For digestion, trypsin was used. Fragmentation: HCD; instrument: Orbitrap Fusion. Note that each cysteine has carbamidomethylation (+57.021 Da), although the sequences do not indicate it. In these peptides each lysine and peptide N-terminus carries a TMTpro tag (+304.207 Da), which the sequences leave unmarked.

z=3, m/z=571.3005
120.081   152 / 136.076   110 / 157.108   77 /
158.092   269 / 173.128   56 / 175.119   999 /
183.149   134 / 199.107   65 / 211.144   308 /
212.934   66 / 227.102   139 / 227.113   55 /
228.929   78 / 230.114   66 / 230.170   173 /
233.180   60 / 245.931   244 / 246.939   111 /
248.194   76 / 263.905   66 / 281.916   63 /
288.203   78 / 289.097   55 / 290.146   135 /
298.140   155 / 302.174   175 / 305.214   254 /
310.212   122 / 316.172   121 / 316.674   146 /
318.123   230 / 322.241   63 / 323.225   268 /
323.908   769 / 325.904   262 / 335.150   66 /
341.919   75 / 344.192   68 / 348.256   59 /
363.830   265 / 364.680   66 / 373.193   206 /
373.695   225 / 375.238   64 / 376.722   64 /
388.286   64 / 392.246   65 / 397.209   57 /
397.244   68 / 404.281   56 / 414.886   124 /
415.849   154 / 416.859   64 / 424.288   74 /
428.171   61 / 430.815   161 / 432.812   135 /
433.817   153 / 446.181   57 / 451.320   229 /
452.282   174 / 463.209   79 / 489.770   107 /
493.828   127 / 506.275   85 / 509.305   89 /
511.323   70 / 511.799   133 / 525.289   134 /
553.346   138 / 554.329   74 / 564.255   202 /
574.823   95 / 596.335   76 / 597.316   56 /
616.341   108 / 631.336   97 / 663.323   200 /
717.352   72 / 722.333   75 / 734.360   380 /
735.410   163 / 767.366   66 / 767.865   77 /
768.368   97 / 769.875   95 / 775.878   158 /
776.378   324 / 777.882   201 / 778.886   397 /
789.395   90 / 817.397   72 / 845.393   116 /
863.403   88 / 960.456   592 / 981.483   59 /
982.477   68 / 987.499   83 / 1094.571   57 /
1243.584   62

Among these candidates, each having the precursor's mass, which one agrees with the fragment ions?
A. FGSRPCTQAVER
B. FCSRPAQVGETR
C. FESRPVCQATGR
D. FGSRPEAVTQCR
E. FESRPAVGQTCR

D, peptide FGSRPEAVTQCR.

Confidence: 0.99
Interpreted peaks: 120.081 = F immonium, 157.108 = y1-H2O, 158.092 = y1-NH3, 175.119 = y1, 298.140 = PEA internal, 305.214 = intact tag, 318.123 = y2-NH3, 335.150 = y2, 376.722 = b4++, 397.209 = PEAV internal, 424.288 = a1, 446.181 = y3-NH3, 452.282 = b1, 463.209 = y3, 489.770 = b6++, 509.305 = b2, 525.289 = b7++, 564.255 = y4, 574.823 = b8++, 596.335 = b3, 616.341 = b9-H2O++, 663.323 = y5, 734.360 = y6, 735.410 = b4-NH3, 845.393 = y7-H2O, 863.403 = y7, 960.456 = y8, 1243.584 = y11-NH3